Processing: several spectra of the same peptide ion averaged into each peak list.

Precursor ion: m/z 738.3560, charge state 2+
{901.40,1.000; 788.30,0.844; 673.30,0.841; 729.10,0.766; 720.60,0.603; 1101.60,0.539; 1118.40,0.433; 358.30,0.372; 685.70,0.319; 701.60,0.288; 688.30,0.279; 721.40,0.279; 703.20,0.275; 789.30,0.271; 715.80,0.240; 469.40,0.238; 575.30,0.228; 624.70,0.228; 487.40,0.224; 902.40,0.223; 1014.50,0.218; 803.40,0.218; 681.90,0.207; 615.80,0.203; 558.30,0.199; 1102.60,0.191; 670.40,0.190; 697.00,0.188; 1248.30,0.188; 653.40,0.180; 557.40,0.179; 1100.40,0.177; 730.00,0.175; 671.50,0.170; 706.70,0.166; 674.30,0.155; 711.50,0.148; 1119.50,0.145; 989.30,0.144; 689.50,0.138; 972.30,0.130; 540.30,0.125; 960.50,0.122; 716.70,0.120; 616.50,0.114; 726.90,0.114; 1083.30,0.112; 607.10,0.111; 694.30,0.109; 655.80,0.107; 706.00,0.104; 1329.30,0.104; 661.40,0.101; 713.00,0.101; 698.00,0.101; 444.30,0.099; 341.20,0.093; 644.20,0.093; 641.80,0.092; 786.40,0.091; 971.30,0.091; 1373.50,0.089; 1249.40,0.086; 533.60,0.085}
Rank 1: INM[Oxidation]SLIDGEEPNK 0.99
Mods: oxidation on M3
Cleavages seen: 8 of 12
From protein: Uncharacterized protein C1105.01 (SPBC1105.01, Q9Y824)
Residues: 771-783
Species: Schizosaccharomyces pombe
Marked peaks: 341.20 = y(3)-NH3 | 358.30 = y(3) | 558.30 = b(5)-NH3 | 575.30 = b(5) | 670.40 = b(6)-H2O | 673.30 = y(6) | 674.30 = y(6) M+1 | 681.90 = y(12)^2+ | 688.30 = b(6) | 729.10 = p-H2O^2+ | 786.40 = b(7)-NH3 | 788.30 = y(7) | 789.30 = y(7) M+1 | 803.40 = b(7) | 901.40 = y(8) | 902.40 = y(8) M+1 | 989.30 = b(9) | 1014.50 = y(9) | 1100.40 = b(10)-H2O | 1101.60 = y(10) | 1102.60 = y(10) M+1 | 1118.40 = b(10) | 1119.50 = b(10) M+1

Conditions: Sample species: Schizosaccharomyces pombe. The fragmentation method was CID. Expect fragment mass errors of up to 0.5 m/z.